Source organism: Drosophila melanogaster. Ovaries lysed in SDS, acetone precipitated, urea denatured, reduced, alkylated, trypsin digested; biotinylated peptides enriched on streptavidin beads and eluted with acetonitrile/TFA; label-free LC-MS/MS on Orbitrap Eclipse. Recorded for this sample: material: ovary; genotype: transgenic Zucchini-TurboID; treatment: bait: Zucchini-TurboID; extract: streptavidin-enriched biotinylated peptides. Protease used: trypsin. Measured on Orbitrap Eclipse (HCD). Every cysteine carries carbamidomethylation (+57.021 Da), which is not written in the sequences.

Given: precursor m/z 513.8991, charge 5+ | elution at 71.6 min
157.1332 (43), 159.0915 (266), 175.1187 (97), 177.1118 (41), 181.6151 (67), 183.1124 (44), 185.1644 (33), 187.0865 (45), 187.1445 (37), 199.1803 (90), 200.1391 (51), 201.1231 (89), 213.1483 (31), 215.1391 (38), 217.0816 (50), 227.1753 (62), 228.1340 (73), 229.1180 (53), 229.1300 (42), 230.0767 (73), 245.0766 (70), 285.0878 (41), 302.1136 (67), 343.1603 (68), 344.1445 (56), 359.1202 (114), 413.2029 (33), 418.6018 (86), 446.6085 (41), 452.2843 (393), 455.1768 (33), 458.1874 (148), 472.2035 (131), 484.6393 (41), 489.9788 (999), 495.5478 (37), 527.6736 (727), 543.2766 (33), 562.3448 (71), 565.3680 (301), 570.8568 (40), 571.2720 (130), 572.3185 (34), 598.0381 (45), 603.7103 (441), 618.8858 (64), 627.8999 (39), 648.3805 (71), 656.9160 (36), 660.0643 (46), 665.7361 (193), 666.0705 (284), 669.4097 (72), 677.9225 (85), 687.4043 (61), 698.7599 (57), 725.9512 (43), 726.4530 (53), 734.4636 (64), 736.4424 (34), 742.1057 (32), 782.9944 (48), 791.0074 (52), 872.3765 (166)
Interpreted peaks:
175.1187: y1 +R
570.8568: y10(2+)
418.6018: y11(3+) +L
677.9225: y12(2+) +T
452.2843: y12(3+)
734.4636: y13(2+) +L
489.9788: y13(3+)
791.0074: y14(2+) +L
527.6736: y14(3+)
565.3680: y15(3+) +L
603.7103: y16(3+) +D
665.7361: y17(3+) +W
698.7599: y18(3+) +V
228.1340: b2 +IN
343.1603: b3 +D
472.2035: b4 +E
571.2720: b5 +V
872.3765: b7 +WD
229.1300: y2-NH3
562.3448: y10-NH3(2+)
618.8858: y11-NH3(2+)
669.4097: y12-NH3(2+)
725.9512: y13-NH3(2+)
455.1768: b4-NH3
200.1391: a2
543.2766: a5
187.1445: internal LT-CO
199.1803: internal LL-CO
201.1231: internal EV-CO
215.1391: internal LT
217.0816: internal DE-CO
227.1753: internal LL
229.1180: internal EV
230.0767: internal ND
245.0766: internal DE
302.1136: internal WD
344.1445: internal DEV
359.1202: internal NDE
458.1874: internal NDEV
159.0915: imm W
666.0705: y17(3+) iso1
726.4530: y13-NH3(2+) iso1
Best hit: INDEVWDLLLTLAKVRRVNAAR (near certain)
Modified residues: none; Chemical formula: C114H193N35O32; Theoretical neutral mass: 2564.4551 Da; Matched intensity: 87%; Cleavages seen: 12 of 21; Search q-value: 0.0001; Source protein: Glucose-6-phosphate isomerase (Pgi, P52029); Position in protein: 65-86; Measured neutral mass: 2564.459 Da